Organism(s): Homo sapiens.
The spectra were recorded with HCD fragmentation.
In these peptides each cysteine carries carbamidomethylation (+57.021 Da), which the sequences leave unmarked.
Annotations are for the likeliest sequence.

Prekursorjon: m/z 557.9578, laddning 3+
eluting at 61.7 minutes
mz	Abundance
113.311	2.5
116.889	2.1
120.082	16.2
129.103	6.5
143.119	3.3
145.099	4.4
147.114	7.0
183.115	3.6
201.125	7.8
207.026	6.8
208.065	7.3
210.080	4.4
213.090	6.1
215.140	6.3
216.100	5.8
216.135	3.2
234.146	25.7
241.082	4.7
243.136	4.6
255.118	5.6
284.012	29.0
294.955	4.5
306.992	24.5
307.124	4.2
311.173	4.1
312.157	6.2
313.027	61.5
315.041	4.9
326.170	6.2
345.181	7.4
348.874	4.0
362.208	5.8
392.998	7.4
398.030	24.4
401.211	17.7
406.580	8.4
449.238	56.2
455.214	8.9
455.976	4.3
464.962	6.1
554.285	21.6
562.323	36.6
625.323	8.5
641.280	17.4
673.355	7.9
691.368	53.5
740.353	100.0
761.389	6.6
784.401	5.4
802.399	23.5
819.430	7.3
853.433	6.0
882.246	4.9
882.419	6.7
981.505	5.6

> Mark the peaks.
- 129.103: y1-H2O
- 147.114: y1
- 183.115: int(LS-H2O)
- 201.125: int(LS)
- 213.090: int(PD)
- 215.140: int(LE-CO)
- 216.100: int(SQ)
- 216.135: y2-H2O
- 234.146: y2
- 243.136: int(LE)
- 312.157: b3
- 345.181: y3-NH3
- 362.208: y3
- 401.211: y7-H2O²⁺
- 449.238: y4
- 455.214: int(PDLE)
- 554.285: b5
- 562.323: y5
- 625.323: b6
- 641.280: int(PDLEAD)
- 673.355: y6-H2O
- 691.368: y6
- 740.353: b7
- 802.399: y7-NH3
- 819.430: y7
- 853.433: b8
- 981.505: b9

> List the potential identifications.
VPDLEADLQELSQSK
Est. probability: 99%
Runners-up: none close

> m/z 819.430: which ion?
m/z 819.430 is assigned as y7, that is, the last 7 residues (QELSQSK), charge 1+.

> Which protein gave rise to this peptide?
X antigen family member 3 (XAGE3, Q8WTP9), residues 63 to 77.